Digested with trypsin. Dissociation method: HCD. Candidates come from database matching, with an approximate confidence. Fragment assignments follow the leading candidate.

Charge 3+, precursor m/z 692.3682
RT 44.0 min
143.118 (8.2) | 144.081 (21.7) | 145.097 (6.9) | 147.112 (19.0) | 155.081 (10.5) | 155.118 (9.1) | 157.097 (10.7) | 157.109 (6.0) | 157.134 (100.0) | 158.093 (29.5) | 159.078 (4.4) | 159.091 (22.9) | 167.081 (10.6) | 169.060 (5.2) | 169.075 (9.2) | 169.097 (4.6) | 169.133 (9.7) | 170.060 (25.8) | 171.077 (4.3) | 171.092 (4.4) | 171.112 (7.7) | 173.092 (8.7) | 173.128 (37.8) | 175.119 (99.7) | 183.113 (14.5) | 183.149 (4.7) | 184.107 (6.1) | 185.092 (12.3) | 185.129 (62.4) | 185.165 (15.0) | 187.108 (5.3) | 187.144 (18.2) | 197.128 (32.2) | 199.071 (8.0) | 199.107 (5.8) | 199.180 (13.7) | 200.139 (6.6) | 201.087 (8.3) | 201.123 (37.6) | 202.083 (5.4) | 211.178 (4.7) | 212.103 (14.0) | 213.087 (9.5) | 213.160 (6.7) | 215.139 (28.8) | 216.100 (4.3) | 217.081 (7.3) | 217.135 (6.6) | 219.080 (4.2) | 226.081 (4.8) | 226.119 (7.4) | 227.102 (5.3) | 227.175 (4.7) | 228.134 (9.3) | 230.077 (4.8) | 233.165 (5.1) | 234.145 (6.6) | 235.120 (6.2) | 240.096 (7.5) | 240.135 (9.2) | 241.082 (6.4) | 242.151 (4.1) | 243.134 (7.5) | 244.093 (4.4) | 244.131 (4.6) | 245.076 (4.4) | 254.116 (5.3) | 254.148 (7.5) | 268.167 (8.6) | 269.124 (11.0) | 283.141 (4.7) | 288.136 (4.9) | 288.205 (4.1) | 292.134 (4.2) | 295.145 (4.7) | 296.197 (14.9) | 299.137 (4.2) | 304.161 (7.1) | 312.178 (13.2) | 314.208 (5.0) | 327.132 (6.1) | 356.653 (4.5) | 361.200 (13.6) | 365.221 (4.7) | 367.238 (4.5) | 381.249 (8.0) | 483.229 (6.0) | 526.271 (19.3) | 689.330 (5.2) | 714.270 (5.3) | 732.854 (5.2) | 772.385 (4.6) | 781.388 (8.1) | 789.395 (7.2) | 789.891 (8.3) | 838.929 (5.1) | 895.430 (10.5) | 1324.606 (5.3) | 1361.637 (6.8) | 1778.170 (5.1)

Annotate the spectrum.
175.119 (y1 +R), 304.161 (y2 +E), 781.388 (y6), 895.430 (y7 +N), 526.271 (y8 2+ +R), 689.330 (y11 2+ +PND), 732.854 (y12 2+ +S), 789.395 (y13 2+ +L), 838.929 (y14 2+ +V), 185.129 (b2 +AI), 157.109 (y1-H2O), 158.093 (y1-NH3), 381.249 (b4-H2O), 157.134 (a2), 296.197 (int LTV-H2O), 299.137 (int SPN), 314.208 (int LTV), 327.132 (int PND), 789.891 (y13 2+ isotope)

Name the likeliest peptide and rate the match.
AILTVLSPNDRNSYNLER
Est. probability: 0.99